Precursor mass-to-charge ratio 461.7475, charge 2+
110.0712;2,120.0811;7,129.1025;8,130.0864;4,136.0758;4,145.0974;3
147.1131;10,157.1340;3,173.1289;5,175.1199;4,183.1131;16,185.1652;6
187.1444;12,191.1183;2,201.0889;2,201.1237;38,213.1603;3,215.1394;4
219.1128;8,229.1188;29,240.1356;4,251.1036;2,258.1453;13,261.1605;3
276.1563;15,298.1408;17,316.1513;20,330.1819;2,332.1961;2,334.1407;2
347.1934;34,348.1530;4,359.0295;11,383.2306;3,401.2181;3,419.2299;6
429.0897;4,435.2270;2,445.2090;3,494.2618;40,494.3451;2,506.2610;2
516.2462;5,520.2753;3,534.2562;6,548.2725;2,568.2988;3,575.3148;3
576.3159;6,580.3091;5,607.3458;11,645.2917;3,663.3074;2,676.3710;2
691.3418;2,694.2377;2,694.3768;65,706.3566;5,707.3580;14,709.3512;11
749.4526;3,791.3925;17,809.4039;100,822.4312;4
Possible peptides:
1) IDSLFAEK | 0.99
Mods: none; Formula: C42H67N9O14; Theoretical neutral mass: 921.4807 Da; Precursor mass error: -0.3 ppm; Protein match: protein-synthesizing GTPase (eif-2gamma, Q95XR0); Residues whose order the peaks leave open: none
Ions assigned: 147.1131: y1 | 276.1563: y2 | 347.1934: y3 | 494.2618: y4 | 607.3458: y5 | 694.3768: y6 | 809.4039: y7 | 229.1188: b2 | 316.1513: b3 | 129.1025: y1-H2O | 130.0864: y1-NH3 | 258.1453: y2-H2O | 676.3710: y6-H2O | 791.3925: y7-H2O | 298.1408: b3-H2O | 201.1237: a2 | 191.1183: internal FA-CO | 201.0889: internal AE | 219.1128: internal FA | 261.1605: internal LF | 332.1961: internal LFA | 348.1530: internal FAE | 419.2299: internal SLFA | 120.0811: imm F

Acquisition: In terms of species, the sample is from Caenorhabditis elegans. Sample details: material: whole body; genotype: wild type; treatment: Escherichia coli OP50 (control); time: 12 h post L4 (young adult); medium: peptone-free medium plates. The digest was prepared with trypsin. How were the spectra acquired? On Orbitrap Fusion Lumos, using HCD.